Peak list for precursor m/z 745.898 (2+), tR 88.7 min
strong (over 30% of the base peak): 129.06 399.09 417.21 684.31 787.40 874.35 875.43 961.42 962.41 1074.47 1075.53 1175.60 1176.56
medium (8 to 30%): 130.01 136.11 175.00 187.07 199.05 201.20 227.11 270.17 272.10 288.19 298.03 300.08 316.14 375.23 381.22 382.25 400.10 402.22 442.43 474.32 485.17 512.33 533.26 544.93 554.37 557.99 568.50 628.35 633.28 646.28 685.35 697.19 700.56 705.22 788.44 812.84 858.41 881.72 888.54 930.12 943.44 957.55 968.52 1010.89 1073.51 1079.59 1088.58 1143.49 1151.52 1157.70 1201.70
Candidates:
  [Acetyl]-SSVTLSSCPIVTVR	99%
Mods: acetylation on the N-terminus | Theoretical neutral mass: 1489.7810 Da | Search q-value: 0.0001 | Stretches of unproven order: S2-V3, P9-I10, T12-V13
Peak annotations:
- y9, 961.42
- b4-H2O, 399.09
- y8, 874.35
- y11, 1175.60
- y9+i, 962.41
- y11+i, 1176.56
- y10, 1074.47
- b4, 417.21
- y8+i, 875.43
- y7, 787.40
- y6, 684.31
- y10+i, 1075.53
- b2-H2O, 199.05
- y1, 175.00
- b1, 130.01
- b3-H2O, 298.03
- b3, 316.14
- a3, 288.19
- y3, 375.23
- y6+i, 685.35
- y7+i, 788.44
- y9-H2O, 943.44
- y4, 474.32
- b4-H2O+i, 400.10

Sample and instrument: The origin of the sample is Xenopus laevis. The sample: material: egg extract; extract: biotinylated H3.3 N-terminal tail peptide pull-down, streptavidin beads. Peptides were generated by digestion with trypsin. Data were collected with HCD fragmentation on Orbitrap Fusion. Expect fragment mass errors of up to 0.5 m/z.